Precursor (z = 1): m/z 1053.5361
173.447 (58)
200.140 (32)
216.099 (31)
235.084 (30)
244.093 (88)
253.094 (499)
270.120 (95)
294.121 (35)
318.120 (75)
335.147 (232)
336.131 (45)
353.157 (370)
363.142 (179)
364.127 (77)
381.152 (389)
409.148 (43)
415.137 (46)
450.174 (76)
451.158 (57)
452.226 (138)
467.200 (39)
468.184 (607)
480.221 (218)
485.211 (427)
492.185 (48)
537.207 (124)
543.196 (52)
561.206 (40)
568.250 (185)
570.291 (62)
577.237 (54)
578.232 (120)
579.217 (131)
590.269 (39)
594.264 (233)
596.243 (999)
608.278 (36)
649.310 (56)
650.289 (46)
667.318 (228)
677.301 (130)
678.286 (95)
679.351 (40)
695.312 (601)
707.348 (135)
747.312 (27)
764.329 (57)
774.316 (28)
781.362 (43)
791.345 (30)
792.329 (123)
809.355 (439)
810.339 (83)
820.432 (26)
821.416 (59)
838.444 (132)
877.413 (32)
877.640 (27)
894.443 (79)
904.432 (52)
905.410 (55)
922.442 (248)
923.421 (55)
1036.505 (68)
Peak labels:
y7: 838.444
b2: 216.099
b3: 353.157
b4: 468.184
b5: 596.243
b6: 695.312
b7: 809.355
b8: 922.442
y7-H2O: 820.432
y7-NH3: 821.416
b4-H2O: 450.174
b4-NH3: 451.158
b5-H2O: 578.232
b5-NH3: 579.217
b6-H2O: 677.301
b6-NH3: 678.286
b7-H2O: 791.345
b7-NH3: 792.329
b8-H2O: 904.432
b8-NH3: 905.410
a5: 568.250
a6: 667.318
a7: 781.362
a8: 894.443
prec-NH3: 1036.505
int DQ: 244.093
int HD: 253.094
int QHD: 381.152
int HDQV: 480.221
Ranking:
#1 SQHDQVNLL, 0.99
Elemental formula: C44H72N14O16; Share of listed intensity explained: 69%; Backbone bonds with an ion: 7 of 8; Neutral mass: 1052.529 Da; Order not shown by the fragments: S1-Q2

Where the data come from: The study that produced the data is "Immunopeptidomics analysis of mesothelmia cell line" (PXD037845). The specimen is from Homo sapiens. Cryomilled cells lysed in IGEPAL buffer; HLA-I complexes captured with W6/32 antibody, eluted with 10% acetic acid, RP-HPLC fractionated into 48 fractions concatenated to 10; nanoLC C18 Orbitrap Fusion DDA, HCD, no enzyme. No protease digestion was performed before the peptides were measured. Acquisition was done on Orbitrap Fusion.